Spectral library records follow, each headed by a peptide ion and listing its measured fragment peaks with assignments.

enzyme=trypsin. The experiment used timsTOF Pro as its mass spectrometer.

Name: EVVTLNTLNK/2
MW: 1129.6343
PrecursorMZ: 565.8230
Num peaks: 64
201.121 10 a2
209.091 9
211.106 6 b2-H2O
261.153 12 y2
270.086 7
295.188 5
310.180 7 b3-H2O
311.171 23 int. TLN-H2O
312.150 9
329.177 19 int. TLN
352.226 5
353.214 5
357.209 10 y3-NH3
374.239 12 y3
380.251 5
383.226 9
393.206 6
394.209 6
397.242 10
397.258 5
410.233 5
412.214 10
412.225 5
416.241 6
427.184 6
427.527 8
430.227 10 int. TLNT
440.212 5
448.251 5
455.194 7
475.286 39 y4
484.277 6
494.256 7
503.633 5
507.292 8
511.283 24
525.298 12
538.248 7
543.312 18
548.285 5
555.283 7
571.300 18
589.326 67 y5
589.369 5
605.288 14
620.342 8
624.373 7
642.379 8
652.279 5
657.364 6
658.342 7
684.397 6 y6-H2O
685.385 6 y6-NH3
695.372 6
702.408 47 y6
702.432 6
740.397 5
757.410 12 b7
759.428 8
785.454 10 y7-H2O
803.457 100 y7
803.486 6
884.504 26 y8-H2O
902.527 46 y8
Match confidence: almost certain

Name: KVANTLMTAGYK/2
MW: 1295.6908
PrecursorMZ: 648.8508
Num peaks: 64
230.109 1
233.090 2
234.138 2
283.155 2
283.218 2
309.195 2
336.675 2
365.178 2
367.193 12 y3
368.229 3
397.221 2
417.620 2
438.230 10 y4
441.211 2
457.253 2
462.245 2
471.288 2
491.241 1 y9-NH3 2+
503.259 3
514.247 2
525.218 2
525.252 5
539.279 11 y5
543.256 2
543.775 2
557.275 2
592.341 1
599.384 4 a6
609.810 2
612.319 2
627.339 2
627.378 3 b6
632.322 2
639.837 7 p-H2O 2+
640.342 17 p-NH3 2+
641.360 3
670.318 14 y6
670.346 4
685.330 4
731.433 2
758.417 4 b7
760.374 2
783.404 8 y7
835.379 2
841.477 2
859.468 4 b8
884.448 17 y8
902.498 2
930.505 2 b9
987.524 14 b10
998.495 8 y9
1009.457 2
1051.525 1 y10-H2O
1052.514 2 y10-NH3
1069.531 48 y10
1132.574 2 b11-H2O
1150.585 3 b11
1168.593 16 y11
1168.664 2
1179.614 4
1279.579 3
1296.577 5
1296.691 100 p
1296.696 2
Match confidence: almost certain

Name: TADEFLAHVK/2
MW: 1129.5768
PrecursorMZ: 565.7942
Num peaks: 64
209.137 32
212.125 29
217.094 37
246.125 35
288.116 58 b3
334.138 42
350.201 42
360.148 25
374.175 43
383.206 43
383.238 67 y3
391.784 20
408.149 49
417.154 41 b4
417.174 22
437.215 25
454.276 39 y4
469.245 32
488.780 51
489.224 28
510.152 21
533.308 44
544.321 29
547.256 44
556.767 48
568.373 21
569.227 30
569.321 32
576.278 20
583.247 37
586.330 29
598.297 38
599.303 42
602.275 54
605.323 25
628.279 14
633.232 26
661.273 18
685.326 28
686.334 37
692.341 24
698.370 29
699.271 27
699.304 49
706.328 20
713.323 23
714.322 27
714.427 14 y6
737.384 22
738.343 31
747.396 21
812.393 13
813.396 65
821.343 33
826.369 39
839.376 41
842.381 15
844.479 23
845.451 49
888.459 26
941.489 13
957.691 13
958.492 100 y8
1011.555 29
Match confidence: almost certain

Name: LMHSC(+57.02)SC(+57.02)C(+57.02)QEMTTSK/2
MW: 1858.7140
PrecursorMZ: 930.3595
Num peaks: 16
382.188 2 b3
436.237 2 y4
469.231 1
567.273 1 y5
799.785 1 y13-NH3 2+
800.791 1
876.313 2 b7
912.862 3
915.473 1
921.499 1
1478.534 1 y12
1615.587 13 y13
1617.588 6
1746.628 2 y14
1841.703 6
1859.710 100 p
Match confidence: almost certain